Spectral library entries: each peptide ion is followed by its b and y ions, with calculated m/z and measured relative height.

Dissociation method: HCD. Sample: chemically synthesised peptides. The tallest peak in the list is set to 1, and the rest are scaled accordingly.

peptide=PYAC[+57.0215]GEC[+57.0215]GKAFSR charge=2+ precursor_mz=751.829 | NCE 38
[175.119, 0.210] <y1>
[261.123, 0.850] <b2>
[262.151, 0.150] <y2>
[332.160, 0.420] <b3>
[409.219, 0.180] <y3>
[413.205, 0.070] <y7++>
[480.257, 0.320] <y4>
[492.191, 0.070] <b4>
[506.237, 0.100] <y9++>
[586.253, 0.320] <y10++>
[608.352, 0.100] <y5>
[621.771, 0.160] <y11++>
[665.373, 0.320] <y6>
[825.404, 0.550] <y7>
[954.446, 0.180] <y8>
[1011.468, 0.710] <y9>
[1171.498, 0.780] <y10>
[1242.535, 1.000] <y11>
[1405.599, 0.310] <y12>

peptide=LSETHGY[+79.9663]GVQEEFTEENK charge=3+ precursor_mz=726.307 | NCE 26
[147.113, 0.110] <y1>
[261.156, 0.080] <y2>
[463.176, 0.070] <b8++>
[512.710, 0.200] <b9++>
[519.241, 0.180] <y4>
[576.740, 0.360] <b10++>
[577.254, 0.210] <y9++>
[620.289, 0.520] <y5>
[641.261, 0.520] <b11++>
[705.782, 0.250] <b12++>
[767.357, 0.690] <y6>
[868.324, 0.100] <b7>
[896.400, 0.450] <y7>
[925.345, 0.250] <b8>
[1024.414, 0.740] <b9>
[1025.442, 1.000] <y8>
[1032.415, 0.280] <y17++>
[1152.472, 0.280] <b10>
[1153.501, 0.300] <y9>

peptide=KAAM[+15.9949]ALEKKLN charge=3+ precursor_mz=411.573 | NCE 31
[133.061, 0.809] <y1>
[200.139, 0.048] <b2>
[209.610, 0.143] <b4++>
[246.145, 0.175] <y2>
[271.176, 0.175] <b3>
[316.192, 0.048] <y5++>
[372.734, 0.191] <y6++>
[374.240, 0.445] <y3>
[418.212, 0.206] <b4>
[481.771, 0.222] <y8++>
[489.249, 0.619] <b5>
[494.286, 0.111] <b9++>
[502.335, 0.429] <y4>
[517.289, 0.381] <y9++>
[550.828, 0.095] <b10++>
[552.808, 1.000] <y10++>
[602.333, 0.127] <b6>
[631.377, 0.698] <y5>
[744.461, 0.429] <y6>
[815.499, 0.238] <y7>
[859.471, 0.111] <b8>

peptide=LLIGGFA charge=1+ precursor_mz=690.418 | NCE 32
[227.175, 1.000] <b2>
[237.123, 0.200] <y2>
[294.145, 0.090] <y3>
[340.259, 0.080] <b3>
[351.166, 0.150] <y4>
[397.281, 0.060] <b4>
[454.302, 0.040] <b5>
[464.250, 0.280] <y5>
[577.334, 0.020] <y6>
[601.371, 0.060] <b6>

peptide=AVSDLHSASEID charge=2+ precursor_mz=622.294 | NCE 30
[134.045, 0.150] <y1>
[171.113, 0.270] <b2>
[247.129, 0.330] <y2>
[258.145, 0.020] <b3>
[373.172, 0.020] <b4>
[434.712, 0.010] <b9++>
[499.233, 0.070] <b10++>
[623.315, 0.120] <b6>
[710.347, 0.090] <b7>
[758.332, 0.030] <y7>
[781.384, 0.130] <b8>
[868.416, 0.110] <b9>
[871.416, 0.030] <y8>
[986.443, 0.020] <y9>
[997.458, 1.000] <b10>
[1073.475, 0.230] <y10>
[1110.543, 0.050] <b11>

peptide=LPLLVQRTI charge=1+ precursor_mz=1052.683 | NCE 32
[211.144, 0.200] <b2>
[233.150, 0.050] <y2>
[324.228, 0.560] <b3>
[389.251, 0.110] <y3>
[437.312, 0.340] <b4>
[517.309, 0.100] <y4>
[536.381, 0.190] <b5>
[616.378, 0.060] <y5>
[664.439, 0.080] <b6>
[729.462, 0.060] <y6>
[820.540, 0.270] <b7>
[921.588, 0.160] <b8>
[939.599, 1.000] <y8>

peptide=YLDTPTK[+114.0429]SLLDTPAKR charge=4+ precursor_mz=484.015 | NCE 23
[175.119, 0.010] <y1>
[236.156, 0.060] <y4++>
[277.155, 0.290] <b2>
[286.679, 0.320] <y5++>
[344.193, 0.050] <y6++>
[374.251, 0.020] <y3>
[392.182, 0.060] <b3>
[400.735, 0.260] <y7++>
[414.910, 0.100] <y10+++>
[448.593, 0.020] <y11+++>
[457.277, 0.160] <y8++>
[467.237, 0.050] <b7++>
[471.304, 0.140] <y4>
[480.944, 0.740] <y12+++>
[493.229, 0.130] <b4>
[500.793, 0.550] <y9++>
[510.753, 0.010] <b8++>
[514.626, 0.270] <y13+++>
[552.969, 1.000] <y14+++>
[567.295, 0.040] <b9++>
[572.352, 0.060] <y5>
[590.282, 0.020] <b5>
[590.663, 0.390] <y15+++>
[621.862, 0.110] <y10++>
[672.386, 0.070] <y11++>
[681.351, 0.070] <b11++>
[687.378, 0.060] <y6>
[691.330, 0.050] <b6>
[720.912, 0.470] <y12++>
[771.436, 0.050] <y13++>
[800.462, 0.030] <y7>
[828.949, 0.030] <y14++>

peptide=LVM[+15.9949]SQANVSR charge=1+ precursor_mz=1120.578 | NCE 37
[175.119, 1.000] <y1>
[213.160, 0.430] <b2>
[262.151, 0.280] <y2>
[360.195, 0.110] <b3>
[361.219, 0.270] <y3>
[475.262, 0.190] <y4>
[546.299, 0.400] <y5>
[674.358, 0.920] <y6>
[761.390, 0.640] <y7>

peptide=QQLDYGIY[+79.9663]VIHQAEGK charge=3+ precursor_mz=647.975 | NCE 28
[147.113, 0.050] <y1>
[204.134, 0.270] <y2>
[257.124, 0.110] <b2>
[333.177, 0.070] <y3>
[335.169, 0.070] <y6++>
[370.208, 0.010] <b3>
[391.711, 0.020] <y7++>
[404.214, 0.110] <y4>
[441.246, 0.030] <y8++>
[532.273, 0.150] <y5>
[562.760, 0.280] <y9++>
[619.302, 0.210] <y10++>
[647.813, 1.000] <y11++>
[669.331, 0.380] <y6>
[729.345, 0.470] <y12++>
[782.416, 0.170] <y7>
[786.858, 0.360] <y13++>
[843.400, 0.240] <y14++>
[881.484, 0.130] <y8>
[898.406, 0.020] <b15++>
[1124.514, 0.230] <y9>
[1294.619, 0.020] <y11>

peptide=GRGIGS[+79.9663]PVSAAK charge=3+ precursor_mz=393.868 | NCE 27
[147.113, 0.170] <y1>
[188.613, 0.020] <y4++>
[214.130, 0.010] <b2>
[218.150, 0.190] <y2>
[271.151, 0.010] <b3>
[286.674, 0.040] <y6++>
[289.187, 0.130] <y3>
[376.219, 1.000] <y4>
[384.235, 0.120] <b4>
[441.257, 0.070] <b5>
[475.287, 0.390] <y5>
[572.340, 0.030] <y6>

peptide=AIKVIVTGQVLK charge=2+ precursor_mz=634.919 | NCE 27
[147.113, 0.070] <y1>
[185.128, 0.070] <b2>
[260.197, 0.070] <y2>
[313.223, 0.150] <b3>
[359.265, 0.030] <y3>
[412.292, 0.600] <b4>
[487.324, 0.020] <y4>
[505.324, 0.020] <b10++>
[525.376, 0.170] <b5>
[542.858, 0.950] <y10++>
[544.345, 0.160] <y5>
[599.400, 0.040] <y11++>
[624.444, 0.090] <b6>
[645.393, 0.290] <y6>
[725.492, 0.050] <b7>
[744.461, 0.500] <y7>
[782.513, 0.010] <b8>
[857.545, 1.000] <y8>
[910.572, 0.040] <b9>
[956.614, 0.670] <y9>
[1009.640, 0.050] <b10>
[1084.709, 0.140] <y10>
[1122.724, 0.040] <b11>